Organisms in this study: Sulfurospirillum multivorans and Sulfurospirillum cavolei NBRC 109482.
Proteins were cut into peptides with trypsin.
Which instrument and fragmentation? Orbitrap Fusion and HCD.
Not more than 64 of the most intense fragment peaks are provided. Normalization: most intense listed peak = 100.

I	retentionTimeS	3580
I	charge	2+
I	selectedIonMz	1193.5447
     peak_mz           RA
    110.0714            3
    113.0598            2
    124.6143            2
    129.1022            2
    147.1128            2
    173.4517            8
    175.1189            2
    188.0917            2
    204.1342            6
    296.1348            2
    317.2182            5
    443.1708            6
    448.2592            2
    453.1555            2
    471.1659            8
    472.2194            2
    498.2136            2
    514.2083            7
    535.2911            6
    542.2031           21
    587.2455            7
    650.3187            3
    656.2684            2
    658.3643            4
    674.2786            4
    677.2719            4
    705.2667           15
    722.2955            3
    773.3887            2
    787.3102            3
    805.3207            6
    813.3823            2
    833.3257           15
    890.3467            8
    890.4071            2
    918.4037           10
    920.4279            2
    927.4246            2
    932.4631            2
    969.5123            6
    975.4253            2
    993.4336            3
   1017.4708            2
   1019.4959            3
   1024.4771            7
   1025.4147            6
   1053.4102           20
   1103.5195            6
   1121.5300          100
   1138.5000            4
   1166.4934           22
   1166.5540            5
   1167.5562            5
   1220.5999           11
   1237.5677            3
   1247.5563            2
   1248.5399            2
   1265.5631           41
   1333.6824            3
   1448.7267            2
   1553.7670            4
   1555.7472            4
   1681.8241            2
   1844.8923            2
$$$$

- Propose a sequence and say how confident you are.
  {"MDSHAYQGYIVPPNYDSMIGK": 0.99}

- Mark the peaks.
  147.1128 y1; 204.1342 y2; 317.2182 y3; 448.2592 y4; 535.2911 y5; 650.3187 y6; 813.3823 y7; 927.4246 y8; 1024.4771 y9; 1121.5300 y10; 1220.5999 y11; 1333.6824 y12; 1553.7670 y14; 1681.8241 y15; 1844.8923 y16; 471.1659 b4; 542.2031 b5; 705.2667 b6; 833.3257 b7; 890.3467 b8; 1053.4102 b9; 1166.4934 b10; 1265.5631 b11; 129.1022 y1-H2O; 1103.5195 y10-H2O; 453.1555 b4-H2O; 1247.5563 b11-H2O; 1248.5399 b11-NH3; 443.1708 a4; 514.2083 a5; 677.2719 a6; 1025.4147 a9; 1138.5000 a10; 1237.5677 a11; 296.1348 internal SHA; 472.2194 internal PPNY; 587.2455 internal PPNYD; 674.2786 internal PPNYDS; 110.0714 imm. H